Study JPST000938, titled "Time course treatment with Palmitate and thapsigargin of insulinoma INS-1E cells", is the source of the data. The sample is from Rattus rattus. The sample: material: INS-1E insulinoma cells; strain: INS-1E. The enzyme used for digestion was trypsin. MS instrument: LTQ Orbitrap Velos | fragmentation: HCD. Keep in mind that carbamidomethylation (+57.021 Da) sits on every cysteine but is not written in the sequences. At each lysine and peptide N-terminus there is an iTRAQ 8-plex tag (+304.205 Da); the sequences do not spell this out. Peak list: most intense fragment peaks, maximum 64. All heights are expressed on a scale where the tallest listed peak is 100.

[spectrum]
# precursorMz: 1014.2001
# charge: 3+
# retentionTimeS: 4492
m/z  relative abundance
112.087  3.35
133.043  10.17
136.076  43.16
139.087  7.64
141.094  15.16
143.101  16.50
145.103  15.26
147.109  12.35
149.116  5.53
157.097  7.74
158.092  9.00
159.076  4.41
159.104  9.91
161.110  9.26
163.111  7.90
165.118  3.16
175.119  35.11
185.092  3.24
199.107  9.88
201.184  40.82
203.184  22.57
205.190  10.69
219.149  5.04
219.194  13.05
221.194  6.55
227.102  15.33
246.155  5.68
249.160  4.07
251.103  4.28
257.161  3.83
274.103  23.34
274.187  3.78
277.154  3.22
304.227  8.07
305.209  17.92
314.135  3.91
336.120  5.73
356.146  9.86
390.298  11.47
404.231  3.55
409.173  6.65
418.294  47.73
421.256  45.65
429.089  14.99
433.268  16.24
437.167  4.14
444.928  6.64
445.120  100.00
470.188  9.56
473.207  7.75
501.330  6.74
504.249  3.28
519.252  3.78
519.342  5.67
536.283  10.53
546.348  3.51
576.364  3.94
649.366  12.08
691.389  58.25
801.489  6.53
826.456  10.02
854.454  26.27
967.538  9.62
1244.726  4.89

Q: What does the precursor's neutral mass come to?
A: Evaluating 3 × (m/z − 1.00728) gives 3039.578 Da.

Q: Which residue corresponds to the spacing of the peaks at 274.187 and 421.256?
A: The gap equals 147.069 and corresponds to phenylalanine (F), which has a residue mass of 147.068.

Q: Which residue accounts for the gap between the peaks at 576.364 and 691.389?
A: It works out to 115.025, which fits aspartate (D) (residue mass 115.027).

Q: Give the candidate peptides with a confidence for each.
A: ITGDYLCSPEENIYKIDFVR (99%)

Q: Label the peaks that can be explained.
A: imm R-17 112.09, imm C(cam) 133.04, imm Y 136.08, y1-17 158.09, y1 175.12, y2-17 257.16, internal TGD 274.10, y2 274.19, cleaved tag 305.21, internal SPE 314.14, internal GDY 336.12, internal PEE 356.15, a1 390.30, y3-17 404.23, b1 418.29, y3 421.26, internal TGDY 437.17, internal PEEN 470.19, b2-18 501.33, y4-17 519.25, b2 519.34, y4 536.28, b3 576.36, y5 649.37, b4 691.39, a5 826.46, b5 854.45, b6 967.54, y7 1244.73

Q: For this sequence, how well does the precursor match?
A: Theoretical m/z = 1014.2018, thus error = -1.7 ppm.

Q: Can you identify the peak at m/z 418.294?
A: The ion b1 gives the peak at m/z 418.294; it corresponds to the first residue (I), charge 1+.

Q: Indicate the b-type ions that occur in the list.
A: b1, b2, b3, b4, b5 and b6.

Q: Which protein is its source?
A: Protein unc-119 homolog A (Unc119, Q62885, Rattus norvegicus), residues 71 to 90.